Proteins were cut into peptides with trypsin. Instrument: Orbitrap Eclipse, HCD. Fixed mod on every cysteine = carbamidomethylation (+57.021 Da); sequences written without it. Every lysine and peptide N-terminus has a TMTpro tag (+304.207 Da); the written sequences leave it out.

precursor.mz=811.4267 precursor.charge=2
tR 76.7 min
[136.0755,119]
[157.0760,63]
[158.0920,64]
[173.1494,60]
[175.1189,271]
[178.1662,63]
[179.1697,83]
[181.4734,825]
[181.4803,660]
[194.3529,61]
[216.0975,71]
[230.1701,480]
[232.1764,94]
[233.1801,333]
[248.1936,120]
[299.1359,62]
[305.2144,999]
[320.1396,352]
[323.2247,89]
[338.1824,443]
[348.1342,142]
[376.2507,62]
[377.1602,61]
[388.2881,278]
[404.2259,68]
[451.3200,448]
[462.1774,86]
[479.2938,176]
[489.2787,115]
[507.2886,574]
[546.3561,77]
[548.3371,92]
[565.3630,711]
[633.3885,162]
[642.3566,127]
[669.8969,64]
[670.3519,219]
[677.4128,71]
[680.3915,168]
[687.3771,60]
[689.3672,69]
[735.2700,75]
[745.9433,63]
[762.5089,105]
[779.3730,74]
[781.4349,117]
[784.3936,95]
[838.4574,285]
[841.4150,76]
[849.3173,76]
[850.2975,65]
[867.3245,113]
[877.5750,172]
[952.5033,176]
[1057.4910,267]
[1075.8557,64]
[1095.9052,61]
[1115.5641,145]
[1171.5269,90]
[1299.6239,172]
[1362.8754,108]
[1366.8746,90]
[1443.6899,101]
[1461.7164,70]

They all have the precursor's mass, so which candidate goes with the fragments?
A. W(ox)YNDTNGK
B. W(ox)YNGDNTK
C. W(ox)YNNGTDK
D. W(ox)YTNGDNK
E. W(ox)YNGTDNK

Selected: E, W(ox)YNGTDNK. Matched fragment ions of the b and y series: 8 for A, 10 for B, 8 for C, 9 for D and 13 for E.

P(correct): 90%
Ion assignments:
136.08,imm Y
305.21,cleaved tag
451.32,y1
479.29,a1
507.29,b1
548.34,y2-NH3
565.36,y2
642.36,a2
670.35,b2
680.39,y3
781.43,y4
784.39,b3
838.46,y5
841.42,b4
952.50,y6
1057.49,b6
1115.56,y7
1171.53,b7